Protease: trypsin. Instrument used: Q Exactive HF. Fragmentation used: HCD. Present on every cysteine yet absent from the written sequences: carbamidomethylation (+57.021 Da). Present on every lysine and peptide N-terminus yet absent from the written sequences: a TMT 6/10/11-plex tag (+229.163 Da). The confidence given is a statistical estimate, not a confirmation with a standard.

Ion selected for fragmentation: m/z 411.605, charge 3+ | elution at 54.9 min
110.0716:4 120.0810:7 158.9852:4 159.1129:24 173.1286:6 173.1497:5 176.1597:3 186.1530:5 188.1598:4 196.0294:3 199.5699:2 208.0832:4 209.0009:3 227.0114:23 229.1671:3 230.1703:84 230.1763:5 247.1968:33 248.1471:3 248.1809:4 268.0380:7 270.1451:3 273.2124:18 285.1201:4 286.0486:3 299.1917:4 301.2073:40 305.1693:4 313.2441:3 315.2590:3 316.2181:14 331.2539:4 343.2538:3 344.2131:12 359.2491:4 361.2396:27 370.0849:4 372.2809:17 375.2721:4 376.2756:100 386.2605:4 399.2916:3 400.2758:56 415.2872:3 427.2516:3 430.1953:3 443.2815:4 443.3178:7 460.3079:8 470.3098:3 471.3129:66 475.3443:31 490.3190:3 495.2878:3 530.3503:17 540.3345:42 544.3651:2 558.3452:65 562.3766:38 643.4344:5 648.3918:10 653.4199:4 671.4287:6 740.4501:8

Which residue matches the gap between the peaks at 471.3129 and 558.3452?
The observed gap, 87.0323, agrees with the residue mass of serine (S), 87.0320.

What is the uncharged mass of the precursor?
That works out to 1231.793 Da: (m/z − 1.00728) × 3.

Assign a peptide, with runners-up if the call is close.
AVASLSVK, very high

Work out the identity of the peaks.
tag ion = 230.1703, a1 = 273.2124, b1 = 301.2073, y1-NH3 = 359.2491, a2 = 372.2809, y1 = 376.2756, b2 = 400.2758, a3 = 443.3178, b3 = 471.3129, y2 = 475.3443, a4 = 530.3503, b4-H2O = 540.3345, y3-H2O = 544.3651, b4 = 558.3452, y3 = 562.3766, a5 = 643.4344, b5-H2O = 653.4199, b5 = 671.4287, b6-H2O = 740.4501